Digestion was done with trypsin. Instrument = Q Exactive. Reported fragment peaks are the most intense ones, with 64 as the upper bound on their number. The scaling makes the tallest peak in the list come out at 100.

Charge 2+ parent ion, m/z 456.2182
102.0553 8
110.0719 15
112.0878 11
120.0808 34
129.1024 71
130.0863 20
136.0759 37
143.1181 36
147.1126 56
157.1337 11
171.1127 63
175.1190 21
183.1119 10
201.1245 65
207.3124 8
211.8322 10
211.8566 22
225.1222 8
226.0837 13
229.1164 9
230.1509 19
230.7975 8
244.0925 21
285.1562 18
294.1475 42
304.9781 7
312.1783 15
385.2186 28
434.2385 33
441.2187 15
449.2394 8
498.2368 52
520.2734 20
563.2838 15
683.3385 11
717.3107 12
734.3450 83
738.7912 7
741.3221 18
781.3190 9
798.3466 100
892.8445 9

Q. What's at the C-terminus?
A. Lysine, written K.

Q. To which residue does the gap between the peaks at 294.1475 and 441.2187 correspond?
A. Measured gap 147.0712 versus residue mass 147.0684: a match to phenylalanine (F).

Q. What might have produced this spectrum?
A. LGNEGFM(+15.99)K
Reliability: firm

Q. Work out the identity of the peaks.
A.
y7 798.3466
y7-CH4SO 734.3450
y1-H2O 129.1024
b2 171.1127
y1 147.1126
y4 498.2368
y2 294.1475
a2 143.1181
immonium F 120.0808
y4-CH4SO 434.2385
internal NE 244.0925
y1-NH3 130.0863
y2-CH4SO 230.1509
b3 285.1562
y6 741.3221
y5-CH4SO 563.2838
y3 441.2187
internal NE-H2O 226.0837
y7-NH3 781.3190
immonium E 102.0553

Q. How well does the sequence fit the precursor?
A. The error is 0.0 ppm relative to the theoretical m/z of 456.2182.

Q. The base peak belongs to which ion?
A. The signal at m/z 798.3466 corresponds to y7, namely the last 7 residues (GNEGFMK), charge 1+.

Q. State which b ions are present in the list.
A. b2 and b3.

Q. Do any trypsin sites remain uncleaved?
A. Zero.